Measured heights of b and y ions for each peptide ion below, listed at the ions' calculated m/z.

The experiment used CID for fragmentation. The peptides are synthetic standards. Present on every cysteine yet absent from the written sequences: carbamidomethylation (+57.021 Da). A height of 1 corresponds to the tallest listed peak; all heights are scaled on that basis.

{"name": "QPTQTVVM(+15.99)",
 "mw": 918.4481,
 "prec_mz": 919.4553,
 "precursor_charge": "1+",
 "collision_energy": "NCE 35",
 "peakList": [[754.4094,1.000,"b(7)"],[655.3409,0.842,"b(6)"],[465.2378,0.211,"y(4)"],[593.2963,0.211,"y(5)"],[694.3440,0.211,"y(6)"],[327.1663,0.105,"b(3)"],[364.1901,0.105,"y(3)"],[556.2725,0.105,"b(5)"],[455.2249,0.053,"b(4)"],[791.3968,0.053,"y(7)"]]}

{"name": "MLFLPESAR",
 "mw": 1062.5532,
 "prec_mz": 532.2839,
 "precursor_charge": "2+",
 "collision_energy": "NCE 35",
 "peakList": [[559.2834,1.000,"y(5)"],[819.4359,0.830,"y(7)"],[505.2843,0.450,"b(4)"],[392.2002,0.310,"b(3)"],[672.3675,0.260,"y(6)"],[245.1318,0.220,"b(2)"],[410.2216,0.040,"y(7)++"],[932.5200,0.040,"y(8)"],[246.1561,0.020,"y(2)"],[280.1454,0.020,"y(5)++"],[466.7636,0.020,"y(8)++"],[333.1881,0.010,"y(3)"],[462.2307,0.010,"y(4)"]]}

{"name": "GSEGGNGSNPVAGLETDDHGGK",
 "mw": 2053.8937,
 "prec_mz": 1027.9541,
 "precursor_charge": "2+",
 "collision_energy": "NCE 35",
 "peakList": [[1295.6227,1.000,"y(13)"],[1099.5015,0.889,"y(11)"],[858.3588,0.580,"y(8)"],[891.4061,0.432,"y(19)++"],[956.4068,0.407,"b(11)"],[729.3162,0.383,"y(7)"],[971.4429,0.210,"y(9)"],[398.2146,0.161,"y(4)"],[834.3846,0.161,"y(17)++"],[1409.6655,0.161,"y(14)"],[513.2416,0.136,"y(5)"],[628.2686,0.136,"y(6)"],[1198.5698,0.136,"y(12)"],[1326.5920,0.123,"b(15)"],[1542.6666,0.123,"b(17)"],[1553.7190,0.123,"y(16)"],[760.2856,0.111,"b(9)"],[1197.5494,0.111,"b(14)"],[1084.4653,0.099,"b(13)"],[1657.6936,0.099,"b(18)"],[1496.6976,0.086,"y(15)"],[897.8799,0.062,"b(19)++"],[954.9014,0.062,"b(21)++"],[502.1892,0.037,"b(6)"],[550.2543,0.037,"y(11)++"],[748.8524,0.037,"y(15)++"],[857.3384,0.037,"b(10)"],[926.3906,0.037,"b(20)++"],[777.3632,0.025,"y(16)++"],[1724.7834,0.025,"y(18)"],[599.7886,0.012,"y(12)++"],[1851.7740,0.012,"b(20)"]]}

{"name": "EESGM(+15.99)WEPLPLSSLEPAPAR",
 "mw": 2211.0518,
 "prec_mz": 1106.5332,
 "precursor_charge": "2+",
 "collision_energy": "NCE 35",
 "peakList": [[1347.7631,1.000,"y(13)"],[1137.6262,0.790,"y(11)"],[1075.4401,0.310,"b(9)"],[511.2987,0.290,"y(5)"],[1701.7676,0.290,"b(15)"],[1476.8057,0.230,"y(14)"],[865.3033,0.140,"b(7)"],[927.4894,0.140,"y(9)"],[640.3413,0.100,"y(6)"],[840.4574,0.100,"y(8)"],[1572.7251,0.080,"b(14)"],[977.4906,0.070,"y(18)++"],[1285.5769,0.070,"b(11)"],[1869.8575,0.070,"b(17)"],[736.2607,0.050,"b(6)"],[1662.8850,0.050,"y(15)"],[753.4254,0.040,"y(7)"],[1372.6089,0.040,"b(12)"],[933.9745,0.020,"y(17)++"],[1040.5735,0.020,"y(10)"],[1042.0118,0.020,"y(19)++"],[1250.7103,0.020,"y(12)"],[1459.6410,0.020,"b(13)"],[343.2088,0.010,"y(3)"],[831.9461,0.010,"y(15)++"]]}

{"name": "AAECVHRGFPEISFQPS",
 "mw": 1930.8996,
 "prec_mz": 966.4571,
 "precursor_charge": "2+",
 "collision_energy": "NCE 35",
 "peakList": [[865.4094,1.000,"b(15)++"],[1028.4730,0.300,"b(9)"],[684.3299,0.110,"b(12)++"],[904.4411,0.110,"y(8)"],[1367.6525,0.100,"b(12)"],[913.9358,0.060,"b(16)++"],[801.3801,0.050,"b(14)++"],[1454.6846,0.050,"b(13)"],[627.7878,0.040,"b(11)++"],[727.8459,0.040,"b(13)++"],[824.3832,0.040,"b(7)"],[1254.5684,0.040,"b(11)"],[1601.7529,0.040,"b(14)"],[668.2820,0.030,"b(6)"],[1264.6321,0.030,"y(11)"],[830.8987,0.020,"y(14)++"],[881.4047,0.020,"b(8)"],[1401.6909,0.020,"y(12)"],[1729.8115,0.020,"b(15)"],[565.2617,0.010,"y(5)"]]}

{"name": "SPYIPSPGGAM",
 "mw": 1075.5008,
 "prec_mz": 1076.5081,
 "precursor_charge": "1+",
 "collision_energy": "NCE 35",
 "peakList": [[616.2759,1.000,"y(7)"],[432.1911,0.470,"y(5)"],[729.3600,0.170,"y(8)"],[927.4570,0.150,"b(10)"],[645.3243,0.070,"b(6)"],[461.2395,0.050,"b(4)"],[519.2231,0.030,"y(6)"],[892.4233,0.030,"y(9)"],[348.1554,0.020,"b(3)"],[558.2922,0.020,"b(5)"],[856.4199,0.020,"b(9)"],[799.3985,0.010,"b(8)"]]}

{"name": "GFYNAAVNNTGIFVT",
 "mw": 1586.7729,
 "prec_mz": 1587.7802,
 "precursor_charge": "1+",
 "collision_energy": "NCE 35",
 "peakList": [[1468.7219,1.000,"b(14)"],[1222.5851,0.464,"b(12)"],[1369.6536,0.357,"b(13)"],[1035.5470,0.310,"y(10)"],[865.4414,0.202,"y(8)"],[1052.4796,0.143,"b(10)"],[951.4319,0.095,"b(9)"],[964.5098,0.083,"y(9)"],[723.3461,0.071,"b(7)"],[1106.5841,0.071,"y(11)"],[837.3890,0.060,"b(8)"],[1109.5011,0.048,"b(11)"],[1220.6270,0.048,"y(12)"],[1383.6903,0.048,"y(13)"],[751.3985,0.036,"y(7)"],[553.2405,0.024,"b(5)"],[637.3555,0.024,"y(6)"],[536.3079,0.012,"y(5)"],[624.2776,0.012,"b(6)"]]}

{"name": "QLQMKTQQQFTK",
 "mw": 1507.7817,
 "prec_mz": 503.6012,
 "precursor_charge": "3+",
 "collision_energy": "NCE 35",
 "peakList": [[570.2975,1.000,"y(9)++"],[634.3268,0.368,"y(10)++"],[440.7298,0.158,"y(7)++"],[493.7580,0.158,"b(8)++"],[651.3461,0.158,"y(5)"],[523.2875,0.053,"y(4)"]]}

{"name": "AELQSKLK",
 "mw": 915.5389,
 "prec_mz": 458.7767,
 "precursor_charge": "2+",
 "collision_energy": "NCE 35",
 "peakList": [[358.7369,1.000,"y(6)++"],[716.4665,0.940,"y(6)"],[603.3824,0.500,"y(5)"],[201.0870,0.480,"b(2)"],[475.3239,0.420,"y(4)"],[423.2582,0.220,"y(7)++"],[770.4407,0.220,"b(7)"],[314.1711,0.120,"b(3)"],[260.1969,0.110,"y(2)"],[147.1128,0.090,"y(1)"],[657.3566,0.080,"b(6)"],[388.2918,0.060,"y(3)"],[442.2296,0.060,"b(4)"],[329.1819,0.040,"b(6)++"],[529.2617,0.040,"b(5)"],[385.7240,0.010,"b(7)++"],[845.5091,0.010,"y(7)"]]}